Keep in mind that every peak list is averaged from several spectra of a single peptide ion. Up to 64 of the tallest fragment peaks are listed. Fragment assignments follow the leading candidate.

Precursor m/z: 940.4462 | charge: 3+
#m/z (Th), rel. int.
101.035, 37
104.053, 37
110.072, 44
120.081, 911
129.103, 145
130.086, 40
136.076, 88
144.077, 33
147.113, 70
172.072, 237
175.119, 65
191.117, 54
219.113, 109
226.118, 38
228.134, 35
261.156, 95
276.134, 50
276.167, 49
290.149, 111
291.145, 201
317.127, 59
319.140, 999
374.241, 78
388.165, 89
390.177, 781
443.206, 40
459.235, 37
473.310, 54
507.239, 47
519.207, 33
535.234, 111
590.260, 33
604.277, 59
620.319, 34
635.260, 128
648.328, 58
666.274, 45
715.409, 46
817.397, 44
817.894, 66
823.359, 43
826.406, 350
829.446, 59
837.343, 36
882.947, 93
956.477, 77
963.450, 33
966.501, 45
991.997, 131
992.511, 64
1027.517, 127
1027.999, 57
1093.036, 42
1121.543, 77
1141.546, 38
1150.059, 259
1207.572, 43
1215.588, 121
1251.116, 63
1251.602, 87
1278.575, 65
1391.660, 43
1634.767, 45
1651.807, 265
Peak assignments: b1 (101.035) | Imm-M (104.053) | Imm-H (110.072) | Imm-F (120.081) | y1-H2O (129.103) | y1-NH3 (130.086) | a2 (144.077) | y1 (147.113) | b2 (172.072) | internal AF-CO (191.117) | internal AF (219.113) | internal QV (228.134) | y2 (261.156) | internal AFA (290.149) | a3 (291.145) | internal AMGG (317.127) | b3 (319.140) | y3 (374.241) | b4 (390.177) | y4 (473.310) | b7 (635.260) | y6 (715.409) | y14-H2O 2+ (817.397) | y14-NH3 2+ (817.894) | y14 2+ (826.406) | y7 (829.446) | b9 (837.343) | y15 2+ (882.947) | y16 2+ (956.477) | y8 (966.501) | y17 2+ (991.997) | y17 2+ iso1 (992.511) | y18 2+ (1027.517) | y19 2+ (1093.036) | y20 2+ (1121.543) | y21-NH3 2+ (1141.546) | y21 2+ (1150.059) | y10-NH3 (1207.572) | y22 2+ (1215.588) | y23 2+ (1251.116) | y23 2+ iso1 (1251.602) | y14-NH3 (1634.767) | y14 (1651.807)
Best hit: (carb)-GAFAMGGMAAFIPSKDEEHNNQVLNK
Reliability: 99%
Other possibilities: none close
Modifications: carbamylation on the N-terminus | Share of listed intensity explained: 85% | Residues whose order the peaks leave open: P13-E18, N21-Q22

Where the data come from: Organism: Escherichia coli. Fragmentation used: HCD.